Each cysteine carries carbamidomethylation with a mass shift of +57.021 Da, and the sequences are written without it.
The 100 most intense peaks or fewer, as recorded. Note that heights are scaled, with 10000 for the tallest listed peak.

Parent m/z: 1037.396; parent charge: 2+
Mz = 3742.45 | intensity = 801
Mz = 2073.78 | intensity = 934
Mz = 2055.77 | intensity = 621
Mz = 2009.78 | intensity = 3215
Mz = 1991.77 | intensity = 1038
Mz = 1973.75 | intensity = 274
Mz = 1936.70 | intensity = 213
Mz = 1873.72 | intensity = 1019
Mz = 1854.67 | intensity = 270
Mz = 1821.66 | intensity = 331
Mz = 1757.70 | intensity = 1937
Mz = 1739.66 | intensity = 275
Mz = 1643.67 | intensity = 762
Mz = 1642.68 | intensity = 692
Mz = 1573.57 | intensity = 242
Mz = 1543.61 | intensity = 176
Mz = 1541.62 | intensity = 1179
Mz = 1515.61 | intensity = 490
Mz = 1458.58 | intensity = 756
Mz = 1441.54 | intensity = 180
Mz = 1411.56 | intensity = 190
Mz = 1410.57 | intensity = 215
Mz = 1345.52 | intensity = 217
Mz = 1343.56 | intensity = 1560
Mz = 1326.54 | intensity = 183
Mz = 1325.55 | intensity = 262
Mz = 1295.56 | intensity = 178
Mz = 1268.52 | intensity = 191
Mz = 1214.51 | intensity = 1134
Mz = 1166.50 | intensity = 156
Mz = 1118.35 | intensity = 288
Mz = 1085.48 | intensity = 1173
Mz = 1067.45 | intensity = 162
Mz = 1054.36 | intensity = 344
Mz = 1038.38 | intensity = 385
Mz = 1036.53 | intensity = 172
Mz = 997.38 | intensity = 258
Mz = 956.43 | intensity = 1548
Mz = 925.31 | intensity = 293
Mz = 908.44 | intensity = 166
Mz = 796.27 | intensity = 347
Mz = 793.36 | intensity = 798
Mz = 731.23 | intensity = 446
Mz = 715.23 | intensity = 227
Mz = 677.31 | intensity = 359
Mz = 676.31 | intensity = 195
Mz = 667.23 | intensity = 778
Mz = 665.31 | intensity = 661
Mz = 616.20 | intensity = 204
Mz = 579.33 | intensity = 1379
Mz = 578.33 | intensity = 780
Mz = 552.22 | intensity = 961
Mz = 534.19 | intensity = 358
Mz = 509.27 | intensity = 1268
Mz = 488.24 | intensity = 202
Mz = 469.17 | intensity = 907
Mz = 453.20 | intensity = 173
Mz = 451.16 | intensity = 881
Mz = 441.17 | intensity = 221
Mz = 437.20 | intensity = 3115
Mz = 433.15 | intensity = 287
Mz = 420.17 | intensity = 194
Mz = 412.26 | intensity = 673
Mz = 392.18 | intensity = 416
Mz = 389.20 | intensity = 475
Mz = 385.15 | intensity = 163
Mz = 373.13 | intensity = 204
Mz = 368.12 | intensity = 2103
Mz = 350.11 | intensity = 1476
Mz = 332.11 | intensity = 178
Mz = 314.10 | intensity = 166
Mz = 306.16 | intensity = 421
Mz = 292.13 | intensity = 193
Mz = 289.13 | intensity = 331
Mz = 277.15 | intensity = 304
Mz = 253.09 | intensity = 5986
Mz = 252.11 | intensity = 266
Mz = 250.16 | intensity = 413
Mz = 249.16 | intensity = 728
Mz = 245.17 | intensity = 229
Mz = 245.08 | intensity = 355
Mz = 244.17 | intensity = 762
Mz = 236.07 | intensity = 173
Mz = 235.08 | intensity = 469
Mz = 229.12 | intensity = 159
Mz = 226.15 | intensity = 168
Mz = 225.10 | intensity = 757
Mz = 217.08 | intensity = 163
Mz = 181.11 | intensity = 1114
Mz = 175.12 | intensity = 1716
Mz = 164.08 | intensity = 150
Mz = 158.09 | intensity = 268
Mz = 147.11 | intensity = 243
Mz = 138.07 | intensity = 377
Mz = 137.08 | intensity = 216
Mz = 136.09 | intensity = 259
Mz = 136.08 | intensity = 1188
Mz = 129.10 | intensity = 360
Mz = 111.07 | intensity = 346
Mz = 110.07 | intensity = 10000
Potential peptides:
#1 HDDTM(+15.99)DEEEYQLDMMR	confident
Theoretical neutral mass: 2072.7762 Da; Share of listed intensity explained: 67%; Cleavages seen: 15 of 15; From protein: Eukaryotic translation initiation factor 3 subunit H (LOC126911027, A0A2H1UZY3); Stretches of unproven order: none
Assigned peaks: 110.07: imm(H), 111.07: imm(H) M+1, 136.08: imm(Y), 137.08: imm(Y) M+1, 158.09: y1-NH3+, 175.12: y1+, 217.08: DT internal, 225.10: a2+, 229.12: LD internal, 235.08: b2-H2O+, 245.08: DE internal, 253.09: b2+, 289.13: y2-NH3+, 292.13: YQ internal, 306.16: y2+, 314.10: DDT-H2O internal, 332.11: DDT internal, 350.11: b3-H2O+, 368.12: b3+, 420.17: y3-NH3+, 437.20: y3+, 441.17: a4+, 451.16: b4-H2O+, 469.17: b4+, 552.22: y4+, 616.20: b5+, 665.31: y5+, 667.23: b6-CH4SO+, 731.23: b6+, 793.36: y6+, 796.27: b7-CH4SO+, 925.31: b8-CH4SO+, 956.43: y7+, 1054.36: b9-CH4SO+, 1085.48: y8+, 1118.35: b9+, 1214.51: y9+, 1325.55: y10-H2O+, 1326.54: y10-NH3+, 1343.56: y10+, 1458.58: y11+, 1541.62: y12-CH4SO+, 1642.68: y13-CH4SO+, 1643.67: y13-CH4SO+ M+1, 1757.70: y14-CH4SO+, 1936.70: y15+, 2073.78: precursor+

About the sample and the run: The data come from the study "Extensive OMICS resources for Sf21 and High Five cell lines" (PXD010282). Organisms in this study: Spodoptera frugiperda and Trichoplusia ni. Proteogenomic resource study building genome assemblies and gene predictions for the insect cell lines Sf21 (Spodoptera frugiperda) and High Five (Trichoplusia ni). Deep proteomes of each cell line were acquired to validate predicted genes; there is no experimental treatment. Recorded for this sample: strain: Sf21; material: cells; extract: tryptic peptides, high pH reversed-phase prefractionated; method: MaxQuant Andromeda peak list, HCD FTMS. Enzyme used for proteolysis: trypsin. Note that fragments of known charge are reported as if singly charged.